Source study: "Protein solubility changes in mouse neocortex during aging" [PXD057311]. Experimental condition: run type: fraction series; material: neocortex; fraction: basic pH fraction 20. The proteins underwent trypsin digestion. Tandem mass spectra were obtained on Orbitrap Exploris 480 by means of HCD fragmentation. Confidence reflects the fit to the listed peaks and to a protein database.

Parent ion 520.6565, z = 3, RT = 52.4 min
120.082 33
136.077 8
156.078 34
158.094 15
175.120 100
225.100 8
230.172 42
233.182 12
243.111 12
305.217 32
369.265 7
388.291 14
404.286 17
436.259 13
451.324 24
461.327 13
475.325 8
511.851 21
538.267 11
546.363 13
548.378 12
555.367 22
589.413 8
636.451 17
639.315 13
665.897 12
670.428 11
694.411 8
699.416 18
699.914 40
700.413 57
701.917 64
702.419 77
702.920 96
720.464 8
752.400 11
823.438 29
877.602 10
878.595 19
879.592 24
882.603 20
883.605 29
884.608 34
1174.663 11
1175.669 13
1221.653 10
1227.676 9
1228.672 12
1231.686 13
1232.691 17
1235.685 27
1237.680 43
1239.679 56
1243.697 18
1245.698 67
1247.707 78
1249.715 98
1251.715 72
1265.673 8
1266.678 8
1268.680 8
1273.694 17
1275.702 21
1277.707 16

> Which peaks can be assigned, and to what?
175.120 (y(1) +R); 538.267 (y(4) +SFE); 639.315 (y(5) +T); 752.400 (y(6) +L); 823.438 (y(7) +A); 369.265 (b(1)²⁺ +(+304.21)-K(+304.21)); 461.327 (b(3)²⁺ +AL); 511.851 (b(4)²⁺ +T); 555.367 (b(5)²⁺ +S); 158.094 (y(1)-NH3); 546.363 (b(5)-H2O²⁺); 120.082 (imm(F)); 305.217 (whole tag)

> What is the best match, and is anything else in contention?
(+304.21)-K(+304.21)ALTSFER
How sure: very high

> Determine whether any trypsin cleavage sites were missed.
The missed-cleavage count is 1, with no cut after K1.

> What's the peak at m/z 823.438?
m/z 823.438 is labelled y(7), which refers to the last 7 residues (ALTSFER), charge 1+.